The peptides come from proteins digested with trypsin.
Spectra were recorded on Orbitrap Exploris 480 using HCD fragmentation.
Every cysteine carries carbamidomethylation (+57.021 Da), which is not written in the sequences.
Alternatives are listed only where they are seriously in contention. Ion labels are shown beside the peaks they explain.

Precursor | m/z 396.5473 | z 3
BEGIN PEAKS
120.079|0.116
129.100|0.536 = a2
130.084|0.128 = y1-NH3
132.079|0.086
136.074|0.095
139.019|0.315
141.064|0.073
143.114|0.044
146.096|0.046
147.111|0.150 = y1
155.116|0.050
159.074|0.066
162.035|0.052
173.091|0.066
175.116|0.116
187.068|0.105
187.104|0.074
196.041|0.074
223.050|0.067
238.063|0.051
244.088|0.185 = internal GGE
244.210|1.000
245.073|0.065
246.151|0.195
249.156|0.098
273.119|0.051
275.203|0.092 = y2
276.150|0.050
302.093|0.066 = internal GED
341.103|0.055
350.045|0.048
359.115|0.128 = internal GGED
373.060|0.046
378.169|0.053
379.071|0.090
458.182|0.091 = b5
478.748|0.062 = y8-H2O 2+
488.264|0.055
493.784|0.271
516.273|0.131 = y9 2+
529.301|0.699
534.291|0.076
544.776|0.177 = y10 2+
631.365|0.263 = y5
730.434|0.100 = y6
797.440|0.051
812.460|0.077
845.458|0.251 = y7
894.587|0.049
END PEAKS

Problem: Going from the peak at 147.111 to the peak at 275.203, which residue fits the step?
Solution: Peak-to-peak difference 128.092; matches lysine (K), residue mass 128.095.

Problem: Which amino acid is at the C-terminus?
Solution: Lysine (K)

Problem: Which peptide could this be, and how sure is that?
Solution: VGGEDVDQLKK
ID confidence: secure, 99%

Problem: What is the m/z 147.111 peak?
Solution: The annotation at m/z 147.111 is y1, which stands for the last residue (K), charge 1+.

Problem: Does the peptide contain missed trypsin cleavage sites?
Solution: Yes; the enzyme missed 1, after K10.

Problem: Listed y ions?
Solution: y1, y2, y5, y6, y7, y9 and y10.